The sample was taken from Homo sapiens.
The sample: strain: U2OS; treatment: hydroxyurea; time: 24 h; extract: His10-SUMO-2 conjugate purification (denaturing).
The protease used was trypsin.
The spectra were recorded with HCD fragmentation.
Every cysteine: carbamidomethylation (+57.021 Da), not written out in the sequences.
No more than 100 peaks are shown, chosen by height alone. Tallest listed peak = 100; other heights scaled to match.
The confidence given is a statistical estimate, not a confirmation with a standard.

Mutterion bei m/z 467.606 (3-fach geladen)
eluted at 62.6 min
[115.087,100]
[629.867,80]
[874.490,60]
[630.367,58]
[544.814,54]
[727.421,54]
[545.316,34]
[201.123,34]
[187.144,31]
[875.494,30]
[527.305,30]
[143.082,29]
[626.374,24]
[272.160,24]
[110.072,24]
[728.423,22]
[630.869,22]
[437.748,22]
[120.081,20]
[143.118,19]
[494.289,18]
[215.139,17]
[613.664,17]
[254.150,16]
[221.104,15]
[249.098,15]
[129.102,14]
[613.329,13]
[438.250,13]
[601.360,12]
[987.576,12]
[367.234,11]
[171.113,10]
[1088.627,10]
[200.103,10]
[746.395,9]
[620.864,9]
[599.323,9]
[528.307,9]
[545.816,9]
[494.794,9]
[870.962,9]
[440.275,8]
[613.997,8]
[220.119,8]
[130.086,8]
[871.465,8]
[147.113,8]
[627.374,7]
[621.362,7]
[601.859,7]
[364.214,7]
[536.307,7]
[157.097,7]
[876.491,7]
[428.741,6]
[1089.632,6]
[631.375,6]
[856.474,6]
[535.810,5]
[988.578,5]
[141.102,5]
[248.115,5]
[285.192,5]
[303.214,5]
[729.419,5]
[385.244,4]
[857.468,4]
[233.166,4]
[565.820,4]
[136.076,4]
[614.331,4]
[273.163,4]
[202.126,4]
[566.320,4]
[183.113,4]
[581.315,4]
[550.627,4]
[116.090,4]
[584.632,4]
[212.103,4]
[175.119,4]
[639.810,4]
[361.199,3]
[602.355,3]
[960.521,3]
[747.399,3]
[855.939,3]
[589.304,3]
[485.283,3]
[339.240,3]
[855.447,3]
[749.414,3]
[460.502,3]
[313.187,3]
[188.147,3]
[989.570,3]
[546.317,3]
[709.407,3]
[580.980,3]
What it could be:
* (carb)-VGITLFTVSHRK: confident
Formula: C63H105N19O17
Intensity explained: 75%
Protein: ATP-binding cassette sub-family D member 3 (ABCD3, P28288)
Protein's organism: Homo sapiens
Precursor neutral mass: 1399.796 Da
Stretches of unproven order: none
Peak annotations: 110.072 = Imm-H, 115.087 = a1, 116.090 = a1 13C, 120.081 = Imm-F, 129.102 = y1-H2O, 130.086 = y1-NH3, 143.082 = b1, 143.118 = int GI-CO, 147.113 = y1, 171.113 = int GI, 183.113 = int TV-H2O, 187.144 = int IT-CO, 188.147 = int IT-CO 13C, 200.103 = b2, 201.123 = int TV, 202.126 = int TV 13C, 215.139 = int IT, 254.150 = int GIT-H2O, 272.160 = int GIT, 273.163 = int GIT 13C, 285.192 = a3, 303.214 = y2, 313.187 = b3, 364.214 = y6++, 385.244 = int GITL, 428.741 = y7-H2O++, 437.748 = y7++, 438.250 = y7++ 13C, 440.275 = y3, 485.283 = y8-H2O++, 494.289 = y8++, 494.794 = y8++ 13C, 527.305 = y4, 528.307 = y4 13C, 535.810 = y9-H2O++, 536.307 = y9-H2O++ 13C, 544.814 = y9++, 545.316 = y9++ 13C, 545.816 = y9++ 13C2, 546.317 = y9++ 13C3, 601.360 = y10++, 601.859 = y10++ 13C, 620.864 = y11-H2O++, 621.362 = y11-H2O++ 13C, 626.374 = y5, 627.374 = y5 13C, 629.867 = y11++, 630.367 = y11++ 13C, 630.869 = y11++ 13C2, 631.375 = y11++ 13C3, 709.407 = y6-H2O, 727.421 = y6, 728.423 = y6 13C, 856.474 = y7-H2O, 987.576 = y8, 988.578 = y8 13C, 1088.627 = y9, 1089.632 = y9 13C